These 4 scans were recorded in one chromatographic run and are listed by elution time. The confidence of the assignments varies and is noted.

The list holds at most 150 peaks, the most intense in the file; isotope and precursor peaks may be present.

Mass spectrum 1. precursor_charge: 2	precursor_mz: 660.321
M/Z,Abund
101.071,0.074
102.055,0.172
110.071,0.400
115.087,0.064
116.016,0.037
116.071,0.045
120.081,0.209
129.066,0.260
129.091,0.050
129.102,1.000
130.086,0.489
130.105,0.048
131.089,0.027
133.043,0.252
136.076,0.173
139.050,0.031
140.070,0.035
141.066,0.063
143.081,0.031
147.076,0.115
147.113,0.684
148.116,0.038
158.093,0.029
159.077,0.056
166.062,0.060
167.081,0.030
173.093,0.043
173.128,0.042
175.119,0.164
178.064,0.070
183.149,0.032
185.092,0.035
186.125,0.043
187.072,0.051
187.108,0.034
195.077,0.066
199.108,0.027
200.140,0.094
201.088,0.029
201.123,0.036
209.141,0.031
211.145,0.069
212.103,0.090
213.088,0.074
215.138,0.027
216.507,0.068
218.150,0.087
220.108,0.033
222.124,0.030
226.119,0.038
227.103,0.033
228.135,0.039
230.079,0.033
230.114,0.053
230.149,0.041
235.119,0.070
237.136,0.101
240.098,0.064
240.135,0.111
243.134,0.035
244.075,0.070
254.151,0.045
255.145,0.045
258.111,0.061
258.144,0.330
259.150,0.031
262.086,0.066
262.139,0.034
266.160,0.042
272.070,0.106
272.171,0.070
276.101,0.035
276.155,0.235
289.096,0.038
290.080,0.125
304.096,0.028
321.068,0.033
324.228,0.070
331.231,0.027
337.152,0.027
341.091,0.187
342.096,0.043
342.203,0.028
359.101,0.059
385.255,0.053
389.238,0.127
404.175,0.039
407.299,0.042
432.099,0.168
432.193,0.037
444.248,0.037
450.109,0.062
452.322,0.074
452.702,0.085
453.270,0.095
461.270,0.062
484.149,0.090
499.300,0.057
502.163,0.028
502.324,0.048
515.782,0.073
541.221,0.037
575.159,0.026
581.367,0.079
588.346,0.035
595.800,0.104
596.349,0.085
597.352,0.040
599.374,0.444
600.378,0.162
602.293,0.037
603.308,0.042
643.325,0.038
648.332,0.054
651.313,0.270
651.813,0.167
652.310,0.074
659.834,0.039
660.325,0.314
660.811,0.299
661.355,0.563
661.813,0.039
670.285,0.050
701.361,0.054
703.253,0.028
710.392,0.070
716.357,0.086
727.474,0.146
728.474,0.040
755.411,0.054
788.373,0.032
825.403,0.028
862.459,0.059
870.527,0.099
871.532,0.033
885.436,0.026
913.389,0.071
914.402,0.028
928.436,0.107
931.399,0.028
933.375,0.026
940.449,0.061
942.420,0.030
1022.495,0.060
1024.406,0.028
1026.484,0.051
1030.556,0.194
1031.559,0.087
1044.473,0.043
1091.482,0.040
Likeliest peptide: EC(cam)C(cam)E(me)KPLLEK, probability 90%
Share of listed intensity explained: 46%
Source protein: Albumin (ALB, P02768)
Residues: 301-310
Explained peaks: 129.102 y1-H2O, 147.113 y1, 130.086 y1-NH3, 599.374 y5, 258.144 y2-H2O, 651.313 parent-H2O^2, 133.043 imm C(cam), 276.155 y2, 1030.556 y8, 102.055 a1, 432.099 b3-H2O, 651.813 parent-H2O^2 isotope, 600.378 y5 isotope, 727.474 y6, 389.238 y3, 290.080 b2, 272.070 b2-H2O, 595.800 y9^2, 870.527 y7, 453.270 int. PLLE, 1031.559 y8 isotope, 581.367 y5-H2O, 652.310 parent-H2O^2 2nd isotope, 452.322 int. KPLL, 515.782 y8^2, 913.389 b7-H2O, 324.228 int. PLL, 262.086 a2, 450.109 b3, 502.324 y4, 130.105 y1-H2O isotope, 1044.473 b8, 728.474 y6 isotope, 148.116 y1 isotope, 432.193 int. C(cam)E(me)K, 871.532 y7 isotope, 259.150 y2-H2O isotope, 931.399 b7, 703.253 b5-H2O, 131.089 y1-NH3 isotope, 575.159 b4-H2O

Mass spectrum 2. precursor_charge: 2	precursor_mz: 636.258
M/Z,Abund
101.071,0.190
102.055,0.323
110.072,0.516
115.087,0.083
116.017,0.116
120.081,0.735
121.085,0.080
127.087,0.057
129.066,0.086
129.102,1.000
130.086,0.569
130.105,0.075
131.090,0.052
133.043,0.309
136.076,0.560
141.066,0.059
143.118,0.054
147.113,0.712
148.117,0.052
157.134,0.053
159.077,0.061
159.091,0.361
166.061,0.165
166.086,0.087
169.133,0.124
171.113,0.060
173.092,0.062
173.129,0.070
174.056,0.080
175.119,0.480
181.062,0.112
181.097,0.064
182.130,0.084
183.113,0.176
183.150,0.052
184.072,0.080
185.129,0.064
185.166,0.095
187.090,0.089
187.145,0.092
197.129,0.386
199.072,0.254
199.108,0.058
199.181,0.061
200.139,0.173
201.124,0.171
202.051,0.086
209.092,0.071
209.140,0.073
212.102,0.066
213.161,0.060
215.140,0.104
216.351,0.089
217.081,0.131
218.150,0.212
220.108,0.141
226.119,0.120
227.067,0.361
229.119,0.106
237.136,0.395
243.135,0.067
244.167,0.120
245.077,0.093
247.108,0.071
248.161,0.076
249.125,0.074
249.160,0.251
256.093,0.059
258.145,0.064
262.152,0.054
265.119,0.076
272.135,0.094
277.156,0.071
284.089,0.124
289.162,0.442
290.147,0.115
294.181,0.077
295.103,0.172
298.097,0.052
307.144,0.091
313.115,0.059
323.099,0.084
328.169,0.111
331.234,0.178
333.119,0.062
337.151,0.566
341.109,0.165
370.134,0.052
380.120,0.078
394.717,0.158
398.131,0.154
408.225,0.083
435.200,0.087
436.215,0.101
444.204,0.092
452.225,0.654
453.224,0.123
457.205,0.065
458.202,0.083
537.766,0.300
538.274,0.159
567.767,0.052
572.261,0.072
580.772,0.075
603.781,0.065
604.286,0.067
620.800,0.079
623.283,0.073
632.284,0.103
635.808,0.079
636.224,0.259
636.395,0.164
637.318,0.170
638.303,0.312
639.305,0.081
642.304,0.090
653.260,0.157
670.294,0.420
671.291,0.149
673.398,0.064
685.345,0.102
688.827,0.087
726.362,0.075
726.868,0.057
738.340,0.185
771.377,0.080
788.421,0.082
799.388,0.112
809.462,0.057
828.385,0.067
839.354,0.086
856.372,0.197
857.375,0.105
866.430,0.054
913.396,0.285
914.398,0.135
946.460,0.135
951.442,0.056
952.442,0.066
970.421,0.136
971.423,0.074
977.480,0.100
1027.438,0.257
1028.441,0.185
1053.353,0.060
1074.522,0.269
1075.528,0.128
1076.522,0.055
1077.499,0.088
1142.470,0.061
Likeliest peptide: EDGGGWW(diox)YNR, probability 80% or EDGGGW(diox)WYNR, probability 10%
Source protein: Fibrinogen beta chain (FGB, P02675)
Residues: 427-436
Explained peaks (first sequence): 452.225 y3, 136.076 imm Y, 175.119 y1, 289.162 y2, 670.294 y4, 159.091 imm W, 227.067 b2-H2O, 102.055 a1, 913.396 y6, 1027.438 y8, 856.372 y5, 1028.441 y8 isotope, 341.109 b4-H2O, 398.131 b5-H2O, 970.421 y7, 914.398 y6 isotope, 217.081 a2, 284.089 b3-H2O, 453.224 y3 isotope, 857.375 y5 isotope, 272.135 y2-NH3, 245.077 b2, 435.200 y3-NH3, 839.354 y5-NH3, 971.423 y7 isotope, 457.205 y6^2, 1142.470 y9

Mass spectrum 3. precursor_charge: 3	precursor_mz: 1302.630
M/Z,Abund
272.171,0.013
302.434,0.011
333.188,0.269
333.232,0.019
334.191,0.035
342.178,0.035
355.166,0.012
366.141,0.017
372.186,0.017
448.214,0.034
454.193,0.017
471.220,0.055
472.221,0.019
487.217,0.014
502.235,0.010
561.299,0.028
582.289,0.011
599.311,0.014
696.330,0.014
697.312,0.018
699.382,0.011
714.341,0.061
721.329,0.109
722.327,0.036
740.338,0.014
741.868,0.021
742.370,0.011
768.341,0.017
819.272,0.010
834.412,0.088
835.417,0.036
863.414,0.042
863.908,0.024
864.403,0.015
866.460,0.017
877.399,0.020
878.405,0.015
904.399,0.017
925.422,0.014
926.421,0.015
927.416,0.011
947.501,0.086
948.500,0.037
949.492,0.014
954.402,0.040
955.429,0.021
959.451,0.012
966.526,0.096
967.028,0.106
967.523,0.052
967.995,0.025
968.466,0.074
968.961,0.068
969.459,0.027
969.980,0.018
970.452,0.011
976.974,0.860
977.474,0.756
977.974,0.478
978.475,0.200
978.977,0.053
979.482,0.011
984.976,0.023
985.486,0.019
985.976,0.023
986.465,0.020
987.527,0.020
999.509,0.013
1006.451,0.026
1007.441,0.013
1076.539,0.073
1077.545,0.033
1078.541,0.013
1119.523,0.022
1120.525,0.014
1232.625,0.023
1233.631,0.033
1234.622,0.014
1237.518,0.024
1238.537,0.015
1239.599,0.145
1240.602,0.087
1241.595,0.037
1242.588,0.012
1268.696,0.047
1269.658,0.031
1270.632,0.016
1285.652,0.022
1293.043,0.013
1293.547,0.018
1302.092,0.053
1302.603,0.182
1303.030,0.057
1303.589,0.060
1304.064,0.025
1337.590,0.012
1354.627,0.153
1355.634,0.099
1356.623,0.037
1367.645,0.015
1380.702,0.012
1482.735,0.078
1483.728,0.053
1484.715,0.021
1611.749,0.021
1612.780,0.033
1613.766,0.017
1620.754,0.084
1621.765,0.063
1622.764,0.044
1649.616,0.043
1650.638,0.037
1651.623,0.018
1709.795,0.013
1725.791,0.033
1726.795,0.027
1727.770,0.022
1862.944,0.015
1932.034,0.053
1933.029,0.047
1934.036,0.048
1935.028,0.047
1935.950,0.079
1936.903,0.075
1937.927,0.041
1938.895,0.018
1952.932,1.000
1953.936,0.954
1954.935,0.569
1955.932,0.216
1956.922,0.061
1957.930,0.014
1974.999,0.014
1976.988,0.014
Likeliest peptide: C(cam)LLFTFTAESPSEDPTRWFTC(cam)VLKDSVTETLPR picked at isotope +2, probability 50%
Explained peaks: 1354.627 b12, 1355.634 b12 isotope, 999.509 y9-H2O, 272.171 y2, 1709.795 b29^2

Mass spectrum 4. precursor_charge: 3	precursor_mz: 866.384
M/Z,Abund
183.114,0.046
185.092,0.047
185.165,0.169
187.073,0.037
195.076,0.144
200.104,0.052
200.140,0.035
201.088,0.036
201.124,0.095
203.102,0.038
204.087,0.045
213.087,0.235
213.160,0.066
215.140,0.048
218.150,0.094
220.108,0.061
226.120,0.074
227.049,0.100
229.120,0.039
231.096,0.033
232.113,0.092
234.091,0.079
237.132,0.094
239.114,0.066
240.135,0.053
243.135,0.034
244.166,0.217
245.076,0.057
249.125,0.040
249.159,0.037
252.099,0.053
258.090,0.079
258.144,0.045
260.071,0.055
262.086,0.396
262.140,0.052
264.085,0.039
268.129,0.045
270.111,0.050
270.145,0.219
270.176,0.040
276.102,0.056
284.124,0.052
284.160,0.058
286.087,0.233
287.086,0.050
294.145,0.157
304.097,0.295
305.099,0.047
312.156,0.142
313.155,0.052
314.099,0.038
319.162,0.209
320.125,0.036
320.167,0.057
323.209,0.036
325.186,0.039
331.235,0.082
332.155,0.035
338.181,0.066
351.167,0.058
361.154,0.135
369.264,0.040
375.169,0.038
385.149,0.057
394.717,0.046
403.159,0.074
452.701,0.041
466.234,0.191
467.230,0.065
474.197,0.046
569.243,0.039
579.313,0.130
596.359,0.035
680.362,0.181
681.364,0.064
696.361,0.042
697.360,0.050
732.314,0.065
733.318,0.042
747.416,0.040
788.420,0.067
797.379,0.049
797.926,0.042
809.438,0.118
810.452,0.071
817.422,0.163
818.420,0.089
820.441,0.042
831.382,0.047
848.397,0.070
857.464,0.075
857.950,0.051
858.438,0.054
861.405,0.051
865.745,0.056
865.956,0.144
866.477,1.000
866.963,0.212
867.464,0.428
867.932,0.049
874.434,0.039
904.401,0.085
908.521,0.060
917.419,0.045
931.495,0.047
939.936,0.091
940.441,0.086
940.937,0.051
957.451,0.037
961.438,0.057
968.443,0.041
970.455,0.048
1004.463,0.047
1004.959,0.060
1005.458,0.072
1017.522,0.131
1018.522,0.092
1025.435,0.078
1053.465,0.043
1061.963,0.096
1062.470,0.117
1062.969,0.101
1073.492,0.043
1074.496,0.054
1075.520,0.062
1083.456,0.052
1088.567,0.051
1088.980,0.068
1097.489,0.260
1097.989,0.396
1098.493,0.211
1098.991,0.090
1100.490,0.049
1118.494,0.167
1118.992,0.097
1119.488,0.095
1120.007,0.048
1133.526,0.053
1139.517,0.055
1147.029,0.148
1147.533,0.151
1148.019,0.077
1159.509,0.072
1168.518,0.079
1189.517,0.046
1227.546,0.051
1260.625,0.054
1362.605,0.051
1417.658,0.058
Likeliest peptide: none found

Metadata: Sample species: Homo sapiens. Recorded for this sample: material: wound fluid; clinical group: fingertip amputation wound; treatment: silicone finger cap. The protease here was trypsin. Spectra were acquired on Q Exactive HF.